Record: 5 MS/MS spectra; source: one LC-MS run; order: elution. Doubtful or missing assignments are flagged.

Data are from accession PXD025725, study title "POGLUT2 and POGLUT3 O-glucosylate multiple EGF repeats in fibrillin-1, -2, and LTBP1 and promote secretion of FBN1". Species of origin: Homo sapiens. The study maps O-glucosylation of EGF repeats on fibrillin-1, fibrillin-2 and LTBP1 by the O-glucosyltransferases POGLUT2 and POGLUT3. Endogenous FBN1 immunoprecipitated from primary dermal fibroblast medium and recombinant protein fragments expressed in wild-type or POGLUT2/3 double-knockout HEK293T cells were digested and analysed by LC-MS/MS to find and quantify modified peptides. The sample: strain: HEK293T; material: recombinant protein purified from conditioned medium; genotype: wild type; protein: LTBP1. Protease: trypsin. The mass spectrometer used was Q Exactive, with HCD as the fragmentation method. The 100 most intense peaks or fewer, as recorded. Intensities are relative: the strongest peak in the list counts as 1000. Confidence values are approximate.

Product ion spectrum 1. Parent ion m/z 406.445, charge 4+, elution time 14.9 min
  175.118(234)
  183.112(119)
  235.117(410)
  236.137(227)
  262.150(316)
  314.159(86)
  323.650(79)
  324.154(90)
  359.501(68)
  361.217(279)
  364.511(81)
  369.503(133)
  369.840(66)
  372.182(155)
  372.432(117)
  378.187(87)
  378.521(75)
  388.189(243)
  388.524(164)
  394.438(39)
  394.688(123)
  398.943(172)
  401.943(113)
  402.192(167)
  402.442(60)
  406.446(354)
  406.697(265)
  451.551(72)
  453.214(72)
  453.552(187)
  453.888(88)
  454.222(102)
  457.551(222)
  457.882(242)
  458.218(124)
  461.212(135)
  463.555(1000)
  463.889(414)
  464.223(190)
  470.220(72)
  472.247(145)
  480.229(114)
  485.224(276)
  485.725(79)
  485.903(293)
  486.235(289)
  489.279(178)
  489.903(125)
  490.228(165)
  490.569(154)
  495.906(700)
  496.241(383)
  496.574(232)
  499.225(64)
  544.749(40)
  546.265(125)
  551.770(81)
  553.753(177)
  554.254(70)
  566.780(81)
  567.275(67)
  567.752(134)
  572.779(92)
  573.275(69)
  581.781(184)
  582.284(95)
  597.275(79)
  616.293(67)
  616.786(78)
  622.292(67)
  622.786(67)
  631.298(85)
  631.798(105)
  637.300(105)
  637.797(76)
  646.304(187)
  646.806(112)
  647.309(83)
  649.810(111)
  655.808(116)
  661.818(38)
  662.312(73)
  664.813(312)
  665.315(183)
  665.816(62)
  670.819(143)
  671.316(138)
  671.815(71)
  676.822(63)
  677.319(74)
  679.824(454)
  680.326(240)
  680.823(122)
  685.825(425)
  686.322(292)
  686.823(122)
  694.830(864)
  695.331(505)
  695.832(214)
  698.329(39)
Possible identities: unidentified

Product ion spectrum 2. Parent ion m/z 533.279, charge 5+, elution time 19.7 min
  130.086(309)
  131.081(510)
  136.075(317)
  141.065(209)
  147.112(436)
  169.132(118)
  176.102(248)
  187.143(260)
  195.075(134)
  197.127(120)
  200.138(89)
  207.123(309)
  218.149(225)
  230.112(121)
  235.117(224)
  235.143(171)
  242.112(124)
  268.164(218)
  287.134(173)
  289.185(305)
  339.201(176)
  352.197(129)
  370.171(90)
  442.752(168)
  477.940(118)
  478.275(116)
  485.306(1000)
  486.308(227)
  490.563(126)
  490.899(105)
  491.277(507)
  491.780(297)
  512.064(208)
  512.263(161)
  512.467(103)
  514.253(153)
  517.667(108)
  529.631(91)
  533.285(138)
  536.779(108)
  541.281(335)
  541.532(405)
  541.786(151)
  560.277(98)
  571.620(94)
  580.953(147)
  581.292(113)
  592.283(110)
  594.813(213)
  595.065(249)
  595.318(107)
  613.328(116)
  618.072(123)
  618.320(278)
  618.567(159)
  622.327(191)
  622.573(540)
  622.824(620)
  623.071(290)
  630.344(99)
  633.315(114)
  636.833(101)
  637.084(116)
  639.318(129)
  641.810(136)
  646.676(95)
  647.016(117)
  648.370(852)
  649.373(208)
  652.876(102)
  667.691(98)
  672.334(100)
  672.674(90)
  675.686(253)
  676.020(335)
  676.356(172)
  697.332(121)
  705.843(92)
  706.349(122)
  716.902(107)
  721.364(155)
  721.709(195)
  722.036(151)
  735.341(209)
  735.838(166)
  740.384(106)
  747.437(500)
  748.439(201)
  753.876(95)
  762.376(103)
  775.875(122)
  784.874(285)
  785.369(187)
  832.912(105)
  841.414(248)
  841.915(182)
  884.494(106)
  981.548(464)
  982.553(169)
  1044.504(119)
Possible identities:
#1 (cam)-TQTIHSTYSHQQVIPHVYPVAAK: likely
Assigned peaks:
130.086	y1-NH3
131.081	a1
136.075	imm Y
147.112	y1
169.132	internal PV-CO
197.127	internal PV
200.138	y2-H2O
207.123	internal PH-CO
218.149	y2
230.112	internal QT
235.117	internal PH
268.164	internal PVA
287.134	b2
289.185	y3
339.201	internal PVAA
352.197	internal TIH
370.171	b3-H2O
442.752	y8(2+)
485.306	y5
486.308	y5 M+1
490.563	b12(3+)
490.899	b12(3+) M+1
491.277	y9(2+)
491.780	y9(2+) M+1
529.631	y14(3+)
639.318	b16(3+)
646.676	y17(3+)
647.016	y17(3+) M+1
648.370	y6
649.373	y6 M+1
672.334	b17(3+)
672.674	b17(3+) M+1
675.686	y18(3+)
676.020	y18(3+) M+1
676.356	y18(3+) M+2
716.902	y13-NH3(2+)
735.341	b12(2+)
735.838	b12(2+) M+1
747.437	y7
748.439	y7 M+1
775.875	b13-H2O(2+)
784.874	b13(2+)
785.369	b13(2+) M+1
841.414	b14(2+)
841.915	b14(2+) M+1
884.494	y8
981.548	y9
982.553	y9 M+1

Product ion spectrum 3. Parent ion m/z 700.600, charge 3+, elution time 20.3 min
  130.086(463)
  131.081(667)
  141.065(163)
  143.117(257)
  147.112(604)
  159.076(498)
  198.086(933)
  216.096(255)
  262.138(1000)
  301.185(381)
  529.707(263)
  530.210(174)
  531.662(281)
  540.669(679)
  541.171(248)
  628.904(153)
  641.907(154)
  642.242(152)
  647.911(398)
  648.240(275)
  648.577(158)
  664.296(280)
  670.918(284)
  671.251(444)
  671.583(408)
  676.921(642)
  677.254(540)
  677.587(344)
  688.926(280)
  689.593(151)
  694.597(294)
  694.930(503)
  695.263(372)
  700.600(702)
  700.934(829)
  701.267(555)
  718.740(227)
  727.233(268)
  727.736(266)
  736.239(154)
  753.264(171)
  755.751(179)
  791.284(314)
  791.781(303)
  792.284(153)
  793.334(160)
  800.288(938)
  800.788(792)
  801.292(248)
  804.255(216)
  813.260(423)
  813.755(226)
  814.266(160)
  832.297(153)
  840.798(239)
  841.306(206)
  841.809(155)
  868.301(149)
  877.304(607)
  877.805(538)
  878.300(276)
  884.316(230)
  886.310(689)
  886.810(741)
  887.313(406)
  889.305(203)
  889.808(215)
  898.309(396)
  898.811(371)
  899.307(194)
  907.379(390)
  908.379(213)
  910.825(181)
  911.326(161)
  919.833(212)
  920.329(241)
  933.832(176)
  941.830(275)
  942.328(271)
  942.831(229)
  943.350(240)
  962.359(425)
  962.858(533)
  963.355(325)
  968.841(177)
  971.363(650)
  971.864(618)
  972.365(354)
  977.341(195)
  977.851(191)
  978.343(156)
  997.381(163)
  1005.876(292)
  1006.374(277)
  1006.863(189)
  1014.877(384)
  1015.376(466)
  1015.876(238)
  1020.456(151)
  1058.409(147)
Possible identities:
#1 ASGLGDHC(cam)EDINEC(cam)LEDK plus a calcium ion in place of two protons (+37.947 Da), site not determined: very likely
Protein's organism: Homo sapiens
Assigned peaks:
130.086	y1-NH3
131.081	a2
141.065	b2-H2O
147.112	y1
159.076	b2
198.086	b3-H2O
216.096	b3
262.138	y2
531.662	b10-H2O(2+)
540.669	b10(2+)
541.171	b10(2+) M+1
628.904	y15(3+)
647.911	y16(3+)
648.240	y16(3+) M+1
648.577	y16(3+) M+2
664.296	y5
676.921	y17(3+)
677.254	y17(3+) M+1
677.587	y17(3+) M+2
694.597	prec-H2O(3+)
694.930	prec-NH3(3+)
695.263	prec-NH3(3+) M+1
700.600	prec(3+)
700.934	prec(3+) M+1
701.267	prec(3+) M+2
791.284	y12-H2O(2+)
791.781	y12-H2O(2+) M+1
792.284	y12-H2O(2+) M+2
793.334	y6
800.288	y12(2+)
800.788	y12(2+) M+1
801.292	y12(2+) M+2
877.304	y14-H2O(2+)
877.805	y14-H2O(2+) M+1
878.300	y14-H2O(2+) M+2
886.310	y14(2+)
886.810	y14(2+) M+1
887.313	y14(2+) M+2
907.379	y7
908.379	y7 M+1
910.825	b16-H2O(2+)
911.326	b16-H2O(2+) M+1
919.833	b16(2+)
920.329	b16(2+) M+1
962.359	y16-H2O(2+)
962.858	y16-H2O(2+) M+1
963.355	y16-H2O(2+) M+2
971.363	y16(2+)
971.864	y16(2+) M+1
972.365	y16(2+) M+2
977.341	b17(2+)
977.851	b17(2+) M+1
1005.876	y17-H2O(2+)
1006.374	y17-H2O(2+) M+1
1014.877	y17(2+)
1015.376	y17(2+) M+1
1015.876	y17(2+) M+2
1020.456	y8

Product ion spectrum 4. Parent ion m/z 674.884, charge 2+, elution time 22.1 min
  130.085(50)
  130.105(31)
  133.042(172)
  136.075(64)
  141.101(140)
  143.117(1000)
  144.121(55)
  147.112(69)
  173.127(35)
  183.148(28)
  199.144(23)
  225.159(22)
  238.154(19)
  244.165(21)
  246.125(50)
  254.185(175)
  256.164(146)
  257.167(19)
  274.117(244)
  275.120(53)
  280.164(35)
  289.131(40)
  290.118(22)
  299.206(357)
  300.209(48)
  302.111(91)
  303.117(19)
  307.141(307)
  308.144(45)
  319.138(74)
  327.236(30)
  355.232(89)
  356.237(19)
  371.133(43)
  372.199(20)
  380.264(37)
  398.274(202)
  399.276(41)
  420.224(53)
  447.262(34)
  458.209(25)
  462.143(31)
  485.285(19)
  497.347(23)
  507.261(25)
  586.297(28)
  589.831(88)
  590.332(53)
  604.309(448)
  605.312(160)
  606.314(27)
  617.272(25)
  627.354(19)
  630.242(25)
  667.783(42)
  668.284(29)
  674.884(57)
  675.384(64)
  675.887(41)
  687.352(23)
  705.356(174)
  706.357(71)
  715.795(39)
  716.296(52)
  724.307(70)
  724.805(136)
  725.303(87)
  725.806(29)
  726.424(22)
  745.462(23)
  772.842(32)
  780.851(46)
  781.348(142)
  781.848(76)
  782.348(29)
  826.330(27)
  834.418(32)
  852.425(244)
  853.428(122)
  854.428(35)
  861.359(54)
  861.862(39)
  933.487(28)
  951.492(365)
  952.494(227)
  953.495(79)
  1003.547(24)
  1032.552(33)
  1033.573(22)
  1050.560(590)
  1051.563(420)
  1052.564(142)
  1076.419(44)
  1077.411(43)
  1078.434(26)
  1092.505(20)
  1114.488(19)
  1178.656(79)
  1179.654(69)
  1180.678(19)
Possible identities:
#1 (cam)-IKVVFTPSIC(cam)K: very likely
Molecular formula: C62H105N15O16S; Theoretical neutral mass: 1347.7584 Da; Protein's organism: Homo sapiens
Assigned peaks:
130.085	y1-NH3
133.042	imm C(cam)
143.117	a1
144.121	a1 M+1
147.112	y1
199.144	internal VV
289.131	y2-H2O
290.118	y2-NH3
299.206	b2
300.209	b2 M+1
307.141	y2
308.144	y2 M+1
327.236	internal KVV
380.264	b3-H2O
398.274	b3
399.276	b3 M+1
420.224	y3
497.347	b4
507.261	y4
586.297	y5-H2O
589.831	y10(2+)
590.332	y10(2+) M+1
604.309	y5
605.312	y5 M+1
606.314	y5 M+2
674.884	prec(2+)
675.384	prec(2+) M+1
675.887	prec(2+) M+2
687.352	y6-H2O
705.356	y6
706.357	y6 M+1
745.462	b6
834.418	y7-H2O
852.425	y7
853.428	y7 M+1
854.428	y7 M+2
933.487	y8-H2O
951.492	y8
952.494	y8 M+1
953.495	y8 M+2
1032.552	y9-H2O
1050.560	y9
1051.563	y9 M+1
1052.564	y9 M+2
1178.656	y10
1179.654	y10 M+1

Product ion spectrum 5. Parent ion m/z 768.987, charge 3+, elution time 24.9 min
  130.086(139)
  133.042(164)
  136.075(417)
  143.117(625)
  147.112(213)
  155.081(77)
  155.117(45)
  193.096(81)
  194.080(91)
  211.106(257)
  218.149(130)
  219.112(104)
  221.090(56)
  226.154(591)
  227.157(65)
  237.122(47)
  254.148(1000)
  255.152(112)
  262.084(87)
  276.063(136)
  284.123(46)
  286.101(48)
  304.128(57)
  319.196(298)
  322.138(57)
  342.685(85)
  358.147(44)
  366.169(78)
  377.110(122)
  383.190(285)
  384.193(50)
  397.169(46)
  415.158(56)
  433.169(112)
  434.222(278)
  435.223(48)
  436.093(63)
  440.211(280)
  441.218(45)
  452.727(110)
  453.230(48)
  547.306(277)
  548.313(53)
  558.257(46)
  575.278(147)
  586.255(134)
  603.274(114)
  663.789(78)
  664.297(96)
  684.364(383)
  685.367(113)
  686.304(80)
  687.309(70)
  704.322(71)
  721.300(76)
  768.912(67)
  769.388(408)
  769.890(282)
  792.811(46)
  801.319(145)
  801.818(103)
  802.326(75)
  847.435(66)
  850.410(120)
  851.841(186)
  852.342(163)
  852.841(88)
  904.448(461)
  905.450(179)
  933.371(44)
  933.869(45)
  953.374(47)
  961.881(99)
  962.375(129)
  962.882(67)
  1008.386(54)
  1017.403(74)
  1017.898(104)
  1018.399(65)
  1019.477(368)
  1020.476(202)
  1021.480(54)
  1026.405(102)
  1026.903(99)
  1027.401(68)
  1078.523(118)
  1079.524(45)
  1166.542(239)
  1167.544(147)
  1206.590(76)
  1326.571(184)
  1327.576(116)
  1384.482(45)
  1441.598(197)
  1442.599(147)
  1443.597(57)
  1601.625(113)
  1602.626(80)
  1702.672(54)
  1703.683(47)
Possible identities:
#1 (+26)-VQEGYTC(cam)DC(cam)FDGYHLDTAK: very likely
Theoretical neutral mass: 2303.9463 Da; Protein's organism: Homo sapiens
Assigned peaks:
130.086	y1-NH3
133.042	imm C(cam)
136.075	imm Y
147.112	y1
193.096	internal GY-CO
218.149	y2
221.090	internal GY
226.154	a2
227.157	a2 M+1
237.122	b2-NH3
254.148	b2
255.152	b2 M+1
262.084	internal TC(cam)
276.063	internal C(cam)D
304.128	internal GYT-H2O
319.196	y3
322.138	internal GYT
342.685	y6(2+)
358.147	internal GYH
377.110	internal TC(cam)D
383.190	b3
384.193	b3 M+1
434.222	y4
435.223	y4 M+1
436.093	internal C(cam)DC(cam)
440.211	b4
441.218	b4 M+1
452.727	y8(2+)
453.230	y8(2+) M+1
547.306	y5
548.313	y5 M+1
575.278	a5
603.274	b5
663.789	y11(2+)
664.297	y11(2+) M+1
684.364	y6
685.367	y6 M+1
686.304	b6-H2O
687.309	b6-H2O M+1
704.322	b6
721.300	y12(2+)
792.811	y13-NH3(2+)
801.319	y13(2+)
801.818	y13(2+) M+1
802.326	y13(2+) M+2
851.841	y14(2+)
852.342	y14(2+) M+1
852.841	y14(2+) M+2
904.448	y8
905.450	y8 M+1
933.371	y15(2+)
933.869	y15(2+) M+1
953.374	y16-NH3(2+)
961.881	y16(2+)
962.375	y16(2+) M+1
962.882	y16(2+) M+2
1017.403	y17-H2O(2+)
1017.898	y17-NH3(2+)
1018.399	y17-NH3(2+) M+1
1019.477	y9
1020.476	y9 M+1
1021.480	y9 M+2
1026.405	y17(2+)
1026.903	y17(2+) M+1
1027.401	y17(2+) M+2
1166.542	y10
1167.544	y10 M+1
1326.571	y11
1327.576	y11 M+1
1384.482	b11-NH3
1441.598	y12
1442.599	y12 M+1
1443.597	y12 M+2
1601.625	y13
1602.626	y13 M+1
1702.672	y14
1703.683	y14 M+1